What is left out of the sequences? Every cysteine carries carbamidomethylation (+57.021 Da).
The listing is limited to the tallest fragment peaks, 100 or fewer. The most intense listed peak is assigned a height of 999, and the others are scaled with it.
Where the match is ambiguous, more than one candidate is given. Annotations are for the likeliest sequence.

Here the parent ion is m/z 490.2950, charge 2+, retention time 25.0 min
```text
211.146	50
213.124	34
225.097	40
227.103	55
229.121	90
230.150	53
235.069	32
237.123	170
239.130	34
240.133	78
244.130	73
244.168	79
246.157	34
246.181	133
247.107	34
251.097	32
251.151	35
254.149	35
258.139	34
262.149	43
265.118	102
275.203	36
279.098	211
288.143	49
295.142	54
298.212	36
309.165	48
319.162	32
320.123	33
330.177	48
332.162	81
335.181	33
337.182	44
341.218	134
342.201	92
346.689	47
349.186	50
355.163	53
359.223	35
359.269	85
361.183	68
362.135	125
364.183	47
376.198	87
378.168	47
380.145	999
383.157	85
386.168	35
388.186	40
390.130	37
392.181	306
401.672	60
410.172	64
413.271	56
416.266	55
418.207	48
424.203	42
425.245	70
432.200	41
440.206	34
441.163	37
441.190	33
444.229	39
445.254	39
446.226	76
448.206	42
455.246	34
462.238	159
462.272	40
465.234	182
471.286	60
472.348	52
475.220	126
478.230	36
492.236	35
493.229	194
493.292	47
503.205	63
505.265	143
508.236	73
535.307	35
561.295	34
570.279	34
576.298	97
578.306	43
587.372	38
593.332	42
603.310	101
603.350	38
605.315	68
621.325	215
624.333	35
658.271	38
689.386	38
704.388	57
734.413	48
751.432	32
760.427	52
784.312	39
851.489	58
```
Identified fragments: none
Call: no reliable match

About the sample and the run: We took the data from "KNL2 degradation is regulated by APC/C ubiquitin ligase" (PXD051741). The analysed material came from Arabidopsis thaliana. Protease: trypsin. Run on maXis.